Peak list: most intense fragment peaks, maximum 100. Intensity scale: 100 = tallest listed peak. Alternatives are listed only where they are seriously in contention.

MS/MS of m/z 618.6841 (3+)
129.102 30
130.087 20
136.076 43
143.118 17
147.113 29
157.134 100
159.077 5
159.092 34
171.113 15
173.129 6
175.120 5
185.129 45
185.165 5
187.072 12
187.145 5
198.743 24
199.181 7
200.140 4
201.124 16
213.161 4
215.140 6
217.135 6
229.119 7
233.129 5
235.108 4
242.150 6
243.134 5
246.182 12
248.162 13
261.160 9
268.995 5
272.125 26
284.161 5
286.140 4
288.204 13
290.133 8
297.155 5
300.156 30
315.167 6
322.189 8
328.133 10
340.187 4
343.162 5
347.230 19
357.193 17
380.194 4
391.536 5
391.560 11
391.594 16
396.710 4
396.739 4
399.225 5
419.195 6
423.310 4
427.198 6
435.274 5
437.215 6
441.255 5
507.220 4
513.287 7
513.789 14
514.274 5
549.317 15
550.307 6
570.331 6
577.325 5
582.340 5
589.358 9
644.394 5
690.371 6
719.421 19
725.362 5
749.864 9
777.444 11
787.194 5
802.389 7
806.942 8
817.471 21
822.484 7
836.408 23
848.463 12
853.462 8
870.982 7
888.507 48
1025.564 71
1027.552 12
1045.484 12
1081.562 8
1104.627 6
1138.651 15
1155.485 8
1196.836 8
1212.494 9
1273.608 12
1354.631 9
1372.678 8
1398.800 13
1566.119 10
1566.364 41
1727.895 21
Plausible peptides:
1. LADGVFLLHAIDLETVK: 99%
Mods: none | Precursor mass error: +0.3 ppm | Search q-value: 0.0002 | Order not shown by the fragments: G4-V5, F6-L7, I11-D12, L13-E14
Peak labels: 147.113 y1, 246.182 y2, 347.230 y3, 589.358 y5, 817.471 y7, 888.507 y8, 1025.564 y9, 513.287 y9(2+), 1138.651 y10, 1398.800 y12, 870.982 y16(2+), 185.129 b2, 300.156 b3, 129.102 y1-H2O, 130.087 y1-NH3, 157.134 a2, 272.125 internal-DGV, 322.189 internal-LHA, 343.162 internal-ADGV, 419.195 internal-DGVF, 435.274 internal-LLHA, 437.215 internal-HAID

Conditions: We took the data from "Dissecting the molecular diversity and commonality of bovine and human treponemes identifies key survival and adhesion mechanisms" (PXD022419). Conditions of this sample: organism: Treponema phagedenis; material: cell pellet. Digest: trypsin. Source instrument: Q Exactive.